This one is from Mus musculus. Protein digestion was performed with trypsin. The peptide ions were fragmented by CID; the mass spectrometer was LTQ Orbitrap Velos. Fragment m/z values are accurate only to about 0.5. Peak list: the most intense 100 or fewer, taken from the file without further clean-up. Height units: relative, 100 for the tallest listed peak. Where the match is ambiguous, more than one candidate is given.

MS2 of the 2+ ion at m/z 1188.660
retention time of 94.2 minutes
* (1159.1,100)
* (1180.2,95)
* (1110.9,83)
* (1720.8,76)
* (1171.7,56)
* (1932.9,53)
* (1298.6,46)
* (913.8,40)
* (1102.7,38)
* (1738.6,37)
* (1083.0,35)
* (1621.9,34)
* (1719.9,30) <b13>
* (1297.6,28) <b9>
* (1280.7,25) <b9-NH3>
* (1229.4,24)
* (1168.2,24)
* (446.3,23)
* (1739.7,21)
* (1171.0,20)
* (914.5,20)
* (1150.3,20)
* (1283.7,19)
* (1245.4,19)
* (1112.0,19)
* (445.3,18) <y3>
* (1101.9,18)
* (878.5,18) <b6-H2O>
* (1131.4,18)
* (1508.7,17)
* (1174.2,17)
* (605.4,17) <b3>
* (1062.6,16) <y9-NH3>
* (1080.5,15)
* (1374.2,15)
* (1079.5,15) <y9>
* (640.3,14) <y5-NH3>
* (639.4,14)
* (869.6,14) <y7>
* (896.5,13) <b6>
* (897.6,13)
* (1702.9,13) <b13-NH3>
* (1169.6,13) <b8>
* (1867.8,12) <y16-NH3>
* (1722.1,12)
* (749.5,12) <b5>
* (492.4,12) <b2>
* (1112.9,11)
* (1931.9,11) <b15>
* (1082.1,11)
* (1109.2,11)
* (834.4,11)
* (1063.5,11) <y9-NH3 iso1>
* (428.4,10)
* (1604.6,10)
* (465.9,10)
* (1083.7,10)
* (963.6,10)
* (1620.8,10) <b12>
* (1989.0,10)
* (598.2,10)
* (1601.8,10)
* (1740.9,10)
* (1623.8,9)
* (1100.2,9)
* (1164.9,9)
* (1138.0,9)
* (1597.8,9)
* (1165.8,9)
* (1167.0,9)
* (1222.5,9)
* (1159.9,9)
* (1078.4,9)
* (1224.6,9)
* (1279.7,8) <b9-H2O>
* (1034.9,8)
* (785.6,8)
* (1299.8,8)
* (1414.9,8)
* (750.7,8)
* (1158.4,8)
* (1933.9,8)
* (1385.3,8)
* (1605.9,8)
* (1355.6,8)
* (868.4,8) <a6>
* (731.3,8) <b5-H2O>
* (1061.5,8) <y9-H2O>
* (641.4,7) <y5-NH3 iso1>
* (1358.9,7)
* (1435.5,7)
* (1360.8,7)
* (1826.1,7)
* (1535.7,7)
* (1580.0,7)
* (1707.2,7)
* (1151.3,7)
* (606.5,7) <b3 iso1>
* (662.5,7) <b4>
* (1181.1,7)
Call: (tmt)-VYIGSFWSQPLLVPDNRR (confident)
Modified residues: a TMT 6/10/11-plex tag on the N-terminus; Molecular formula: C108[13C]4H171N28[15N]O28; Theoretical neutral mass: 2375.2953 Da; Intensity explained: 20%; Cleavages seen: 11 of 17; Taxon: Mus musculus; Neutral mass: 2375.305 Da; Order not fixed by the main ion series: V1-Y2, W7-S8, P10-L11, P14-D15, N16-R18